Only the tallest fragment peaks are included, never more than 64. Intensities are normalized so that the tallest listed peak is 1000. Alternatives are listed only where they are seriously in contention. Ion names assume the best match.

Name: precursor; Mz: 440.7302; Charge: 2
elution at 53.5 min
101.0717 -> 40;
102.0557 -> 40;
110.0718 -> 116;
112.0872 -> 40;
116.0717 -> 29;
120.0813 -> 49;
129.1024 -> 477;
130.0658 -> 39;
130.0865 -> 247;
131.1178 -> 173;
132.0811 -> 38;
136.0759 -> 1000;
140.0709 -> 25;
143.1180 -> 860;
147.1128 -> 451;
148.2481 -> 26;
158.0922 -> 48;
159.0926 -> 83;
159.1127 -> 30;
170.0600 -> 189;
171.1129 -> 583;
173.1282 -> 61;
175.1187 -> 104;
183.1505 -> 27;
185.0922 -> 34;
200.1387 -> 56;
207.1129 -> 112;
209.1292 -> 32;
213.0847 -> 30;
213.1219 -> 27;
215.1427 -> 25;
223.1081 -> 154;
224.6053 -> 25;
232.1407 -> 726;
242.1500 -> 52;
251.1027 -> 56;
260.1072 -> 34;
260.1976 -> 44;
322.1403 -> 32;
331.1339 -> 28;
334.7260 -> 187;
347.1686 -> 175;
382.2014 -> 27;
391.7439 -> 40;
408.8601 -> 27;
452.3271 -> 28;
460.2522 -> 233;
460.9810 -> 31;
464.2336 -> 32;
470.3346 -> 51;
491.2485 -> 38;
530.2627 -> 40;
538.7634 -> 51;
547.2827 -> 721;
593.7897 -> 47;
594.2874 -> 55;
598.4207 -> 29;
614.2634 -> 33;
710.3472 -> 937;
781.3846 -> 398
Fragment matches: [(175.1187, "y1"), (232.1407, "y2"), (347.1686, "y3"), (460.2522, "y4"), (547.2827, "y5"), (710.3472, "y6"), (781.3846, "y7"), (171.1129, "b2"), (158.0922, "y1-NH3"), (530.2627, "y5-NH3"), (143.1180, "a2"), (223.1081, "internal YS-CO"), (251.1027, "internal YS"), (322.1403, "internal AYS"), (112.0872, "immonium R-NH3"), (136.0759, "immonium Y")]
Best hit: VAYSLDGR (high)
Molecular formula: C38H61N11O13
Mass error: +0.9 ppm
Intensity explained: 65%
Cleavages seen: 7 of 7
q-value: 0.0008

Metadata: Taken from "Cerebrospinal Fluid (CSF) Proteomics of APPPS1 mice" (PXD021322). The origin of the sample is Mus musculus. The study explores proteome changes in the cerebrospinal fluid of APPPS1 transgenic mice, a model of β-amyloidosis, across age and disease. The aim is to relate cerebrospinal fluid protein changes to disease-state microglia signatures. Sample conditions: material: cerebrospinal fluid; time: adult. Proteins were proteolysed with trypsin. The peptide ions were fragmented by HCD; the mass spectrometer was Q Exactive.